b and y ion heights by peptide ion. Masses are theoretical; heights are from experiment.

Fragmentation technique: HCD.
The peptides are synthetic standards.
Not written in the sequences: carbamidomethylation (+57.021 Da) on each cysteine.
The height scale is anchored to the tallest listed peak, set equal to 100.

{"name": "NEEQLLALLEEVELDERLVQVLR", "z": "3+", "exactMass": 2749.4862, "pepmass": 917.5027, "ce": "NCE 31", "peak_list": [[175.119,17.2,"y(1)"],[244.093,23.4,"b(2)"],[373.135,24.2,"b(3)"],[501.194,22.5,"b(4)"],[506.817,9.8,"y(8)++"],[614.278,14.3,"b(5)"],[727.362,12.7,"b(6)"],[734.928,11.0,"y(12)++"],[798.399,9.3,"b(7)"],[799.449,10.9,"y(13)++"],[863.970,22.7,"y(14)++"],[920.512,39.0,"y(15)++"],[977.054,59.0,"y(16)++"],[1012.573,100.0,"y(17)++"],[1069.115,97.8,"y(18)++"],[1125.657,61.3,"y(19)++"],[1189.686,35.9,"y(20)++"],[1240.737,13.5,"y(10)"],[1254.208,18.6,"y(21)++"]]}

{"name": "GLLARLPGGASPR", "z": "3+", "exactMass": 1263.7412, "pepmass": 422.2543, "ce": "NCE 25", "peak_list": [[171.113,6.8,"b(2)"],[175.119,1.6,"y(1)"],[272.172,1.2,"y(2)"],[284.197,1.6,"b(3)"],[321.172,3.0,"y(7)++"],[359.204,1.5,"y(3)"],[455.764,5.2,"y(9)++"],[487.262,1.7,"y(5)"],[491.283,43.9,"y(10)++"],[511.335,1.8,"b(5)"],[544.284,3.9,"y(6)"],[547.825,100.0,"y(11)++"],[624.419,1.7,"b(6)"],[641.337,2.9,"y(7)"],[754.421,0.6,"y(8)"]]}

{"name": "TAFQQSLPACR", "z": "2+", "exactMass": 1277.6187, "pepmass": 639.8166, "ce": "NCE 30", "peak_list": [[173.092,25.8,"b(2)"],[175.119,5.7,"y(1)"],[320.160,11.9,"b(3)"],[416.211,7.4,"y(7)++"],[448.219,5.0,"b(4)"],[503.239,100.0,"y(4)"],[576.278,10.1,"b(5)"],[616.324,21.3,"y(5)"],[703.356,66.9,"y(6)"],[831.414,55.6,"y(7)"],[959.473,20.1,"y(8)"],[1106.541,8.2,"y(9)"]]}

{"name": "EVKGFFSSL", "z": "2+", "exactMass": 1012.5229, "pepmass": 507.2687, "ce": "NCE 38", "peak_list": [[132.102,100.0,"y(1)"],[219.134,78.2,"y(2)"],[229.118,4.9,"b(2)"],[306.166,3.8,"y(3)"],[414.235,6.7,"b(4)"],[561.303,10.3,"b(5)"],[708.372,4.8,"b(6)"],[785.419,8.0,"y(7)"],[795.404,2.2,"b(7)"]]}

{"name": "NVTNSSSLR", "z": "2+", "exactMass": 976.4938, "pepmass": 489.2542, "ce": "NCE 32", "peak_list": [[175.119,7.9,"y(1)"],[214.119,21.1,"b(2)"],[288.203,1.0,"y(2)"],[315.166,4.6,"b(3)"],[375.235,3.7,"y(3)"],[462.267,7.6,"y(4)"],[516.241,0.8,"b(5)"],[549.299,16.4,"y(5)"],[663.342,29.0,"y(6)"],[764.390,100.0,"y(7)"]]}

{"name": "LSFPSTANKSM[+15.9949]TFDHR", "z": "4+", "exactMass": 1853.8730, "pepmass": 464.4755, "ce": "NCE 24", "peak_list": [[156.593,0.6,"y(2)++"],[175.119,1.6,"y(1)"],[201.123,12.1,"b(2)"],[287.640,0.4,"y(4)++"],[312.178,17.1,"y(2)"],[348.192,0.7,"b(3)"],[408.193,1.2,"y(10)+++"],[427.205,2.6,"y(3)"],[441.875,0.7,"y(11)+++"],[445.245,3.3,"b(4)"],[470.886,1.7,"y(12)+++"],[503.237,100.0,"y(13)+++"],[519.245,1.2,"y(8)++"],[552.260,38.3,"y(14)+++"],[574.273,2.0,"y(4)"],[576.267,4.6,"y(9)++"],[581.270,5.3,"y(15)+++"],[611.785,8.6,"y(10)++"],[633.324,0.7,"b(6)"],[662.309,9.9,"y(11)++"],[675.321,1.2,"y(5)"],[705.825,15.0,"y(12)++"],[754.352,25.3,"y(13)++"],[909.388,0.7,"y(7)"],[1037.483,0.4,"y(8)"]]}

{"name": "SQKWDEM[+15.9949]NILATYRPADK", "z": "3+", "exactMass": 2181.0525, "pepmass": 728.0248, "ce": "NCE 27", "peak_list": [[147.113,18.1,"y(1)"],[216.098,37.5,"b(2)"],[262.140,3.6,"y(2)"],[344.193,12.4,"b(3)"],[425.725,6.1,"y(7)++"],[430.230,11.9,"y(4)"],[461.192,6.9,"b(7)++"],[461.243,8.2,"y(8)++"],[517.785,16.8,"y(9)++"],[518.214,36.8,"b(8)++"],[530.272,14.7,"b(4)"],[574.756,27.6,"b(9)++"],[586.331,3.6,"y(5)"],[631.349,4.8,"y(11)++"],[645.299,10.6,"b(5)"],[749.394,14.7,"y(6)"],[769.388,8.6,"y(13)++"],[774.342,4.2,"b(6)"],[826.901,18.0,"y(14)++"],[850.442,45.8,"y(7)"],[876.922,5.8,"b(14)++"],[919.941,59.7,"y(15)++"],[921.377,9.1,"b(7)"],[921.479,100.0,"y(8)"],[983.988,49.0,"y(16)++"],[1034.563,84.7,"y(9)"],[1035.420,35.0,"b(8)"],[1148.504,12.3,"b(9)"]]}

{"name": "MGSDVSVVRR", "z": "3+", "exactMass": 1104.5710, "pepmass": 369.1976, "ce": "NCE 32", "peak_list": [[175.119,100.0,"y(1)"],[189.069,4.9,"b(2)"],[265.182,4.2,"y(4)++"],[308.698,13.1,"y(5)++"],[331.220,3.3,"y(2)"],[358.232,75.7,"y(6)++"],[430.288,5.5,"y(3)"],[459.262,17.0,"y(8)++"],[487.773,93.4,"y(9)++"],[529.357,3.9,"y(4)"],[616.389,16.5,"y(5)"],[715.457,2.6,"y(6)"]]}

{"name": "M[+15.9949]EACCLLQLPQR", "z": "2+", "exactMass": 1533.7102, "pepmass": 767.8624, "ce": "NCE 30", "peak_list": [[175.119,22.2,"y(1)"],[277.085,39.3,"b(2)"],[348.122,30.2,"b(3)"],[400.230,100.0,"y(3)"],[513.314,43.6,"y(4)"],[641.373,29.9,"y(5)"],[754.457,40.0,"y(6)"],[867.541,11.2,"y(7)"],[1027.572,29.0,"y(8)"],[1187.602,41.2,"y(9)"],[1258.640,27.1,"y(10)"]]}

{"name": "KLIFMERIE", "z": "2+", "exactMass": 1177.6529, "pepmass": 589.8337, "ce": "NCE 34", "peak_list": [[148.060,19.0,"y(1)"],[242.186,16.7,"b(2)"],[261.145,5.3,"y(2)"],[355.270,15.1,"b(3)"],[417.246,9.9,"y(3)"],[459.765,5.8,"b(7)++"],[502.339,3.1,"b(4)"],[516.307,2.6,"b(8)++"],[546.288,10.3,"y(4)"],[677.329,32.8,"y(5)"],[762.422,2.6,"b(6)"],[824.397,83.1,"y(6)"],[937.481,100.0,"y(7)"],[1050.565,47.8,"y(8)"]]}

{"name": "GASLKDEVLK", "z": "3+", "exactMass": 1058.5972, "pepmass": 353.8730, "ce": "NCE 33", "peak_list": [[129.066,22.4,"b(2)"],[147.113,100.0,"y(1)"],[260.197,36.4,"y(2)"],[359.265,8.6,"y(3)"],[366.219,10.9,"y(6)++"],[422.761,5.5,"y(7)++"],[466.277,10.1,"y(8)++"],[488.308,10.0,"y(4)"],[603.335,27.7,"y(5)"],[731.430,31.3,"y(6)"]]}

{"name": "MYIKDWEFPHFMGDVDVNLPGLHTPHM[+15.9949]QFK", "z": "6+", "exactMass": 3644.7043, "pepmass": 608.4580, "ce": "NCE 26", "peak_list": [[147.113,2.3,"y(1)"],[294.181,2.0,"y(2)"],[295.111,5.5,"b(2)"],[353.671,0.5,"y(5)++"],[402.197,0.9,"y(6)++"],[408.195,1.6,"b(3)"],[422.240,0.5,"y(3)"],[436.889,32.2,"y(11)+++"],[452.721,0.6,"y(7)++"],[474.583,1.0,"y(12)+++"],[483.723,0.5,"b(7)++"],[512.598,0.6,"y(13)+++"],[521.250,3.4,"y(8)++"],[536.290,0.4,"b(4)"],[569.275,1.9,"y(4)"],[599.930,2.5,"b(14)+++"],[605.784,0.7,"b(9)++"],[606.303,8.4,"y(10)++"],[651.317,1.5,"b(5)"],[654.830,100.0,"y(11)++"],[655.328,73.3,"y(17)+++"],[671.295,5.4,"b(16)+++"],[674.313,1.0,"b(10)++"],[706.334,1.2,"y(5)"],[711.372,5.2,"y(12)++"],[747.847,1.4,"b(11)++"],[768.393,4.9,"y(13)++"],[803.387,6.1,"y(6)"],[813.368,1.1,"b(12)++"],[837.396,1.0,"b(6)"],[875.441,1.1,"y(15)++"],[899.392,15.0,"b(14)++"],[904.435,1.9,"y(7)"],[948.926,5.0,"b(15)++"],[966.439,2.9,"b(7)"],[1006.440,27.8,"b(16)++"],[1041.493,0.9,"y(8)"],[1055.974,5.3,"b(17)++"],[1112.995,1.9,"b(18)++"],[1113.507,3.8,"b(8)"]]}

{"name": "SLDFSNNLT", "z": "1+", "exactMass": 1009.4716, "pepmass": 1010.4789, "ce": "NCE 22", "peak_list": [[316.150,3.4,"b(3)"],[461.235,8.2,"y(4)"],[463.219,5.1,"b(4)"],[548.267,13.8,"y(5)"],[550.251,4.6,"b(5)"],[664.294,8.3,"b(6)"],[695.336,13.0,"y(6)"],[778.337,28.2,"b(7)"],[810.363,10.0,"y(7)"],[891.421,100.0,"b(8)"]]}